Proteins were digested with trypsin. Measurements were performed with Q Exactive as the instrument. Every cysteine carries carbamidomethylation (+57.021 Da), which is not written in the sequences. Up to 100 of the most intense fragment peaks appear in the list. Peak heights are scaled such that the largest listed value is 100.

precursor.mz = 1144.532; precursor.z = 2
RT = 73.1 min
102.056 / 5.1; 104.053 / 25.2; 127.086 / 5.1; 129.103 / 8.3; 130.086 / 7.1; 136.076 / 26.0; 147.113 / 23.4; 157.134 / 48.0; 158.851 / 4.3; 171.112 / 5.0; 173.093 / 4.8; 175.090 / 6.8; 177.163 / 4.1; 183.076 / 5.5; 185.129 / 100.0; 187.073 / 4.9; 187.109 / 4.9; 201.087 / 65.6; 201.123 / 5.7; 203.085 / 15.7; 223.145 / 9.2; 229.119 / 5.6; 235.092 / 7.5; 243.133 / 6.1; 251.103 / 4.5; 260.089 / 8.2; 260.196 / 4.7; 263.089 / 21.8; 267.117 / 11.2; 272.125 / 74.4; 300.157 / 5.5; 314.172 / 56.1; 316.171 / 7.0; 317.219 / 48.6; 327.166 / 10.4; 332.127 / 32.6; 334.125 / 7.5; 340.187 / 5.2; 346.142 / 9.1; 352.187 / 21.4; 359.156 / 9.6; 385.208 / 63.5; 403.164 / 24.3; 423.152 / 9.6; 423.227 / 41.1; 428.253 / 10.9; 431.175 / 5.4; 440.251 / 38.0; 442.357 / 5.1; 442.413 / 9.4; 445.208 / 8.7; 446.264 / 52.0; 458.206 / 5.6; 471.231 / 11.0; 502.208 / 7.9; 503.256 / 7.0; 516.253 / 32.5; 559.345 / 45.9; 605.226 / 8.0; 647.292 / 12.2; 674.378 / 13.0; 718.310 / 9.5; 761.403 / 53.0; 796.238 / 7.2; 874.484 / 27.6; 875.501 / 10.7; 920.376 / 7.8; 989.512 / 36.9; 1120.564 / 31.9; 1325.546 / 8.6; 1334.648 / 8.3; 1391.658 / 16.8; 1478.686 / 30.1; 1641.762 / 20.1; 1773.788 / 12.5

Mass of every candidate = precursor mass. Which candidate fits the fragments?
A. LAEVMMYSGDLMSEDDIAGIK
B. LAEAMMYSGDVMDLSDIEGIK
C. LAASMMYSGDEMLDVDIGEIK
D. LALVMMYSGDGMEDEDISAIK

B, LAEAMMYSGDVMDLSDIEGIK. b and y ions matched to peaks: 5 for A, 19 for B, 6 for C and 3 for D.

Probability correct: 0.99
Peak identities: imm. E = 102.056, imm. M = 104.053, y1-H2O = 129.103, y1-NH3 = 130.086, imm. Y = 136.076, y1 = 147.113, a2 = 157.134, internal-GI = 171.112, internal-AE-CO = 173.093, internal-AM-CO = 175.090, internal-AE-H2O = 183.076, b2 = 185.129, internal-EG = 187.073, internal-AE = 201.087, internal-LS = 201.123, internal-AM = 203.085, internal-DL = 229.119, internal-MM-CO = 235.092, internal-IE = 243.133, internal-YS = 251.103, internal-SGD = 260.089, y2 = 260.196, internal-MM = 263.089, internal-AEA = 272.125, internal-IEG = 300.157, b3 = 314.172, y3 = 317.219, internal-EAM = 332.127, internal-AMM = 334.125, internal-DVM = 346.142, internal-SGDV = 359.156, b4 = 385.208, internal-AEAM = 403.164, internal-YSGD = 423.152, y4-H2O = 428.253, internal-DLSD = 431.175, y4 = 446.264, b5 = 516.253, y5 = 559.345, b6 = 647.292, y6 = 674.378, y7 = 761.403, y8 = 874.484, y9 = 989.512, y10 = 1120.564, y12 = 1334.648, y13 = 1391.658, y14 = 1478.686, y15 = 1641.762